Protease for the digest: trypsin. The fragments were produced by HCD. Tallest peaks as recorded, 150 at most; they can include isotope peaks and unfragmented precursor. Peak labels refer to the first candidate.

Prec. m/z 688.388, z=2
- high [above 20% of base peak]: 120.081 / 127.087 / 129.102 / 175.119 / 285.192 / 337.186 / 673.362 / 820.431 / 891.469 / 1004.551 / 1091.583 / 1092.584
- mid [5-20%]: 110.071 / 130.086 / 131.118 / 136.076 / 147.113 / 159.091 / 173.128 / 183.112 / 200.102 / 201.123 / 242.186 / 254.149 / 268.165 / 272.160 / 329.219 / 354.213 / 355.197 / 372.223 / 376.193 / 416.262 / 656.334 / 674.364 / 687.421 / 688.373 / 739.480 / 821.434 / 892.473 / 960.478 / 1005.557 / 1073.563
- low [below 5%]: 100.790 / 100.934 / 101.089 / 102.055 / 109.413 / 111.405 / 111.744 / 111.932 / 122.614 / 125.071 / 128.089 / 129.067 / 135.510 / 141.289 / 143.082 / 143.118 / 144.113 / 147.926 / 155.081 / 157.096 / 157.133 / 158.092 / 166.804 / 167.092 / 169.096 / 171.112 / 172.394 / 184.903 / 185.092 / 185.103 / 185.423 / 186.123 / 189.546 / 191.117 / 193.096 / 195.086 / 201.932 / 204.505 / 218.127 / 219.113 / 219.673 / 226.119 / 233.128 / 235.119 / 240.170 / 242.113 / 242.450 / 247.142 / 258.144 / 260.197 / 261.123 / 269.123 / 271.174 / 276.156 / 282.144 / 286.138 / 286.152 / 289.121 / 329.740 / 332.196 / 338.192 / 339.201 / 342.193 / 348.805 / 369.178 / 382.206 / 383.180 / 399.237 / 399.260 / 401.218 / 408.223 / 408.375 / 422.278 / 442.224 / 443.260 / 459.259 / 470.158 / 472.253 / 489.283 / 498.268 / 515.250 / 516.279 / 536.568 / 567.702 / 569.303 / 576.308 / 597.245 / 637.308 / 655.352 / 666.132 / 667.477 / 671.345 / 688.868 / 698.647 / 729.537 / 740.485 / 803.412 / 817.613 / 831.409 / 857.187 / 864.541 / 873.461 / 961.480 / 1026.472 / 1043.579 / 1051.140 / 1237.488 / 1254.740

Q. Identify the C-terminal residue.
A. It is arginine (R).

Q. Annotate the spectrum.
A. y1 175.119, y4 376.193, y5 489.283, y6 576.308, y7 673.362, y7 2+ 337.186, y8 820.431, y9 891.469, y10 1004.551, y11 1091.583, b1 157.096, b2 285.192, b3 372.223, y1-NH3 158.092, y5-NH3 472.253, y7-H2O 655.352, y7-NH3 656.334, y9-H2O 873.461, y11-H2O 1073.563, b2-NH3 268.165, b3-H2O 354.213, b3-NH3 355.197, a1 129.102, internal-IG-CO 143.118, internal-IG 171.112, internal-SI-CO 173.128, internal-SI-H2O 183.112, internal-PS 185.092, internal-AF-CO 191.117, internal-SI 201.123, internal-AF 219.113, internal-SIA-H2O 254.149, internal-SIG 258.144, internal-SIA 272.160, internal-KSI 329.219, internal-IAF 332.196, F immonium 120.081, y7 iso1 674.364, y8 iso1 821.434, y9 iso1 892.473, y10 iso1 1005.557, y11 iso1 1092.584

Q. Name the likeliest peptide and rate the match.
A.
- (carb)-LKSIAFPSIGSGR | almost certain

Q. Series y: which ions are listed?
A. y1, y4, y5, y6, y7, y8, y9, y10 and y11.

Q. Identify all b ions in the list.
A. b1, b2 and b3.

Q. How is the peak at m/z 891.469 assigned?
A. Peak m/z 891.469 -> y9: the last 9 residues (AFPSIGSGR), charge 1+.